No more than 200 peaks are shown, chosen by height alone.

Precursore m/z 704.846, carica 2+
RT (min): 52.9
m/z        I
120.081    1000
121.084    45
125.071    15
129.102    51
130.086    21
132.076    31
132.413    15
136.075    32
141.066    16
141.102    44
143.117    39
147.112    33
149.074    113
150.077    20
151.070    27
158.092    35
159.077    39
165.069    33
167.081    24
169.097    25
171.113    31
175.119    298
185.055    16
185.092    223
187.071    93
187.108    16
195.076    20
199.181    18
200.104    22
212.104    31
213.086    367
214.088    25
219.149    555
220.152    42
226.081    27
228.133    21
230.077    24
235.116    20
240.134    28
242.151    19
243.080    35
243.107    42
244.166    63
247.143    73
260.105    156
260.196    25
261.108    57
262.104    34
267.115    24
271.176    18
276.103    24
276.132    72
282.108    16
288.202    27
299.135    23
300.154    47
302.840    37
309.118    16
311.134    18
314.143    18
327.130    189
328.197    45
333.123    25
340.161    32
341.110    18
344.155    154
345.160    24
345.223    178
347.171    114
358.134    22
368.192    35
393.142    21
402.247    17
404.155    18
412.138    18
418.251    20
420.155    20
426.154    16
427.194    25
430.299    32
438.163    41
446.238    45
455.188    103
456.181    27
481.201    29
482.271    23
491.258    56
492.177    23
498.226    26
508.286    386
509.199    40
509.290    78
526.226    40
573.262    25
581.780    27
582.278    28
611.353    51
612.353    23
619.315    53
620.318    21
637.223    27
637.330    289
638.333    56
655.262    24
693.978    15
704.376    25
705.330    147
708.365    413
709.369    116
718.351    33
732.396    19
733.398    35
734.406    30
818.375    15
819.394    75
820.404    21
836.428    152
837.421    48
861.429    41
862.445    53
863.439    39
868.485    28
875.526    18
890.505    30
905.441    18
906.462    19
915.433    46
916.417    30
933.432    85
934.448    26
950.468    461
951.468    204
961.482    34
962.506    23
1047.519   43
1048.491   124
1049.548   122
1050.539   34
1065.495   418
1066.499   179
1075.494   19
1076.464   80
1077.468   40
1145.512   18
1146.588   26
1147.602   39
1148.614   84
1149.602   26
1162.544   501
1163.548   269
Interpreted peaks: 120.081: F immonium; 121.084: F immonium isotope; 136.075: Y immonium; 143.117: int. GI-CO; 158.092: y1-NH3; 171.113: int. GI; 175.119: y1; 185.092: int. PD-CO; 200.104: int. QA; 213.086: int. PD; 214.088: int. PD isotope; 219.149: a2; 220.152: a2 isotope; 230.077: int. DN; 243.107: int. NQ; 247.143: b2; 271.176: y2-NH3; 288.202: y2; 314.143: int. NQA; 327.130: int. PDN; 328.197: y3-NH3; 345.223: y3; 358.134: int. DNQ; 455.188: int. PDNQ; 491.258: y4-NH3; 508.286: y4; 509.290: y4 isotope; 526.226: int. PDNQA; 573.262: b5; 581.780: y10++; 582.278: y10++ isotope; 619.315: y5-H2O; 620.318: y5-H2O isotope; 637.330: y5; 638.333: y5 isotope; 655.262: int. PDNQAE; 708.365: y6; 709.369: y6 isotope; 819.394: y7-NH3; 820.404: y7-NH3 isotope; 836.428: y7; 933.432: y8-NH3; 950.468: y8; 951.468: y8 isotope; 1065.495: y9; 1066.499: y9 isotope; 1145.512: y10-NH3; 1162.544: y10; 1163.548: y10 isotope
Interpretation: FVPDNQAEYGIR
Chance of being right: 99%
Alternative assignments: none
Modifications: none; Matched intensity: 66%; Backbone bonds with an ion: 10 of 11; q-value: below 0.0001; Taxon: Proteus mirabilis; Observed mass: 1407.677 Da; Order not fixed by the main ion series: F1-V2

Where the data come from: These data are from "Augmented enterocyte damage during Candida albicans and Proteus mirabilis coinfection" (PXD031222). Organisms in this study: Candida albicans and Proteus mirabilis HI4320. The study asks why coinfection of enterocytes with Candida albicans and Proteus mirabilis causes more host cell damage than either microbe alone. For proteomics, P. mirabilis was grown in plain cell culture medium (KBM) or in Candida-conditioned KBM (CCM) for 5 h. Bacterial pellets (proteome) and supernatants (secretome) were analysed to compare hemolysin HpmA abundance. Sample details: strain: HI4320; medium: KBM cell culture medium; treatment: none (unconditioned medium); time: 5 h. Protease used: trypsin. Spectra were acquired on Q Exactive HF.